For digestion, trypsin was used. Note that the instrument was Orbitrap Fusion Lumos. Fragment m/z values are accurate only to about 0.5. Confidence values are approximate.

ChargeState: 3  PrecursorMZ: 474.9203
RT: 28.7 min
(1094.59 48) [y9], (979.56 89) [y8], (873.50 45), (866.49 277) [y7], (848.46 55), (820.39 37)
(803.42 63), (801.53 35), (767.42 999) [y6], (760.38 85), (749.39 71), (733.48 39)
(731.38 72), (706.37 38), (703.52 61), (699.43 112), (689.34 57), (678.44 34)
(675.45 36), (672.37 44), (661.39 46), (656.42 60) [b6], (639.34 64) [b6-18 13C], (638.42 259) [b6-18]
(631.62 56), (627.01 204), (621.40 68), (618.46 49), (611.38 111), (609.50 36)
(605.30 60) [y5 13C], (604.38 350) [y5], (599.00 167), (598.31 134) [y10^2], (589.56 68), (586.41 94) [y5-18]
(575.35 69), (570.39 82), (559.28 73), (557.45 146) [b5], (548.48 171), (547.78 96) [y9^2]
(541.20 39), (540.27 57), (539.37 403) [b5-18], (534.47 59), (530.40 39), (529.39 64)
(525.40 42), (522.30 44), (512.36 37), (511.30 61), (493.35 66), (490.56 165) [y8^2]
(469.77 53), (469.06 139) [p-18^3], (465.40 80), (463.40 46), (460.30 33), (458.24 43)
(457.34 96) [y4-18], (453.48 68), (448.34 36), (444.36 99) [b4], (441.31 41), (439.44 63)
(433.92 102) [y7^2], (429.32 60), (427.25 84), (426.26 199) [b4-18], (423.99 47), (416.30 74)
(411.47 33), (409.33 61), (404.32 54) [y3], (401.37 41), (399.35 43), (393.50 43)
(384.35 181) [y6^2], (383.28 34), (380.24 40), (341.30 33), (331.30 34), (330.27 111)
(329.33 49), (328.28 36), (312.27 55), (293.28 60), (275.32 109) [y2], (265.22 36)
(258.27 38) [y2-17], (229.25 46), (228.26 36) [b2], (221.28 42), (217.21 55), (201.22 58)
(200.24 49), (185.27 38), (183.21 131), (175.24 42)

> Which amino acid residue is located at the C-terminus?
Lysine, i.e. K.

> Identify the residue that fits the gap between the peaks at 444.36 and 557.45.
The distance between the peaks is 113.09, which fits the residue mass of leucine or isoleucine (L/I), 113.08.

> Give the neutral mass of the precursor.
Mass (neutral) 1421.739 Da, computed as (m/z − 1.00728) × 3.

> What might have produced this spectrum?
QVTDLVYEAEKK (confident)